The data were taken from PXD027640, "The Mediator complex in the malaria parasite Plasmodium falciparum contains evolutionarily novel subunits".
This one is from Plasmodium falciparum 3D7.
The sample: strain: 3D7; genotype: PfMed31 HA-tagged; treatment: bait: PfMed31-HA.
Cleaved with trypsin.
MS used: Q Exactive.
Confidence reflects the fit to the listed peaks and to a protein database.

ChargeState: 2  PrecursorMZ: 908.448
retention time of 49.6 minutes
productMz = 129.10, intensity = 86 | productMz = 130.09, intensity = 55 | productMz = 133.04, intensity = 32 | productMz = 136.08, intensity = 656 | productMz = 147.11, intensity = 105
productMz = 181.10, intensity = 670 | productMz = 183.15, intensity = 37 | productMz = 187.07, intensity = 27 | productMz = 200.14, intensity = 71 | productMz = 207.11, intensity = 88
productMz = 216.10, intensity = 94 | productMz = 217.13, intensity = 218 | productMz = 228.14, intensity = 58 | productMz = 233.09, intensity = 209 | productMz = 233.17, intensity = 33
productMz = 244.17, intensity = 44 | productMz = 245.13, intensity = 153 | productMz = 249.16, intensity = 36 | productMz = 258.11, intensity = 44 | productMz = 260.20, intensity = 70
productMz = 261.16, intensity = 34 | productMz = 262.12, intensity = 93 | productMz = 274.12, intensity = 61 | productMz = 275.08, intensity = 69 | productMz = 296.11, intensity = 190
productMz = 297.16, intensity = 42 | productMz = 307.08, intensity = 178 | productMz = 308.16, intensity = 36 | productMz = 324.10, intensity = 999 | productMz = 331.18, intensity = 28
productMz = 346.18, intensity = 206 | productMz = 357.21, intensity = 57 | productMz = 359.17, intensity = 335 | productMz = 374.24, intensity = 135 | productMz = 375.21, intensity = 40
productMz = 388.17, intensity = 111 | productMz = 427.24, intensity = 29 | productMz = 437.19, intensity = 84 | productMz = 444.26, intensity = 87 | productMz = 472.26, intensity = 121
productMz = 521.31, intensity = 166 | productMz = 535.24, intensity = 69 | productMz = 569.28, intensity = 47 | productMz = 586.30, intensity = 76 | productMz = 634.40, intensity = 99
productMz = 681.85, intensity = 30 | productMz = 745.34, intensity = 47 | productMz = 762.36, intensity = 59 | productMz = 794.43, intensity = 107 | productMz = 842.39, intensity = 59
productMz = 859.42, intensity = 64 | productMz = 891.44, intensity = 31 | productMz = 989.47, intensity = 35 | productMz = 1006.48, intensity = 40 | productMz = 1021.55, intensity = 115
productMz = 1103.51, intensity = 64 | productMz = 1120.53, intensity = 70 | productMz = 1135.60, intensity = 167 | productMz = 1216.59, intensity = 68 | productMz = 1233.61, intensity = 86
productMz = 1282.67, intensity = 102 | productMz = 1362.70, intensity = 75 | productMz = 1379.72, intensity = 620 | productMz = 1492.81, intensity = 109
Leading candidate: YC[+57.0215]LPFNINC[+57.0215]LFNIK
Chance of being right: 99%
PTMs: carbamidomethylation on C2 and carbamidomethylation on C9
Chemical formula: C84H126N20O21S2
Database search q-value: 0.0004
Source protein: DnaJ protein, putative (PF3D7_0823800, Q8IB72)
Residues the ladder does not order: Y1-C2, I7-N8
Assignments:
productMz = 129.10, intensity = 86, assignment = y1-H2O | productMz = 130.09, intensity = 55, assignment = y1-NH3 | productMz = 133.04, intensity = 32, assignment = C(cam) immonium | productMz = 136.08, intensity = 656, assignment = Y immonium | productMz = 147.11, intensity = 105, assignment = y1
productMz = 181.10, intensity = 670, assignment = unknown | productMz = 183.15, intensity = 37, assignment = unknown | productMz = 187.07, intensity = 27, assignment = unknown | productMz = 200.14, intensity = 71, assignment = internal-NI-CO | productMz = 207.11, intensity = 88, assignment = unknown
productMz = 216.10, intensity = 94, assignment = unknown | productMz = 217.13, intensity = 218, assignment = internal-PF-CO | productMz = 228.14, intensity = 58, assignment = internal-NI | productMz = 233.09, intensity = 209, assignment = unknown | productMz = 233.17, intensity = 33, assignment = internal-LF-CO
productMz = 244.17, intensity = 44, assignment = unknown | productMz = 245.13, intensity = 153, assignment = internal-PF | productMz = 249.16, intensity = 36, assignment = unknown | productMz = 258.11, intensity = 44, assignment = unknown | productMz = 260.20, intensity = 70, assignment = y2
productMz = 261.16, intensity = 34, assignment = internal-LF | productMz = 262.12, intensity = 93, assignment = internal-FN | productMz = 274.12, intensity = 61, assignment = internal-C[+57.0215]L | productMz = 275.08, intensity = 69, assignment = internal-NC[+57.0215] | productMz = 296.11, intensity = 190, assignment = a2
productMz = 297.16, intensity = 42, assignment = unknown | productMz = 307.08, intensity = 178, assignment = unknown | productMz = 308.16, intensity = 36, assignment = unknown | productMz = 324.10, intensity = 999, assignment = b2 | productMz = 331.18, intensity = 28, assignment = unknown
productMz = 346.18, intensity = 206, assignment = unknown | productMz = 357.21, intensity = 57, assignment = y3-NH3 | productMz = 359.17, intensity = 335, assignment = internal-PFN | productMz = 374.24, intensity = 135, assignment = y3 | productMz = 375.21, intensity = 40, assignment = internal-FNI
productMz = 388.17, intensity = 111, assignment = internal-INC[+57.0215] | productMz = 427.24, intensity = 29, assignment = unknown | productMz = 437.19, intensity = 84, assignment = b3 | productMz = 444.26, intensity = 87, assignment = unknown | productMz = 472.26, intensity = 121, assignment = internal-LPFN
productMz = 521.31, intensity = 166, assignment = y4 | productMz = 535.24, intensity = 69, assignment = internal-NC[+57.0215]LF | productMz = 569.28, intensity = 47, assignment = unknown | productMz = 586.30, intensity = 76, assignment = internal-PFNIN | productMz = 634.40, intensity = 99, assignment = y5
productMz = 681.85, intensity = 30, assignment = y11-NH3^2 | productMz = 745.34, intensity = 47, assignment = unknown | productMz = 762.36, intensity = 59, assignment = unknown | productMz = 794.43, intensity = 107, assignment = y6 | productMz = 842.39, intensity = 59, assignment = unknown
productMz = 859.42, intensity = 64, assignment = unknown | productMz = 891.44, intensity = 31, assignment = y7-NH3 | productMz = 989.47, intensity = 35, assignment = unknown | productMz = 1006.48, intensity = 40, assignment = unknown | productMz = 1021.55, intensity = 115, assignment = y8
productMz = 1103.51, intensity = 64, assignment = unknown | productMz = 1120.53, intensity = 70, assignment = unknown | productMz = 1135.60, intensity = 167, assignment = y9 | productMz = 1216.59, intensity = 68, assignment = unknown | productMz = 1233.61, intensity = 86, assignment = unknown
productMz = 1282.67, intensity = 102, assignment = y10 | productMz = 1362.70, intensity = 75, assignment = y11-NH3 | productMz = 1379.72, intensity = 620, assignment = y11 | productMz = 1492.81, intensity = 109, assignment = y12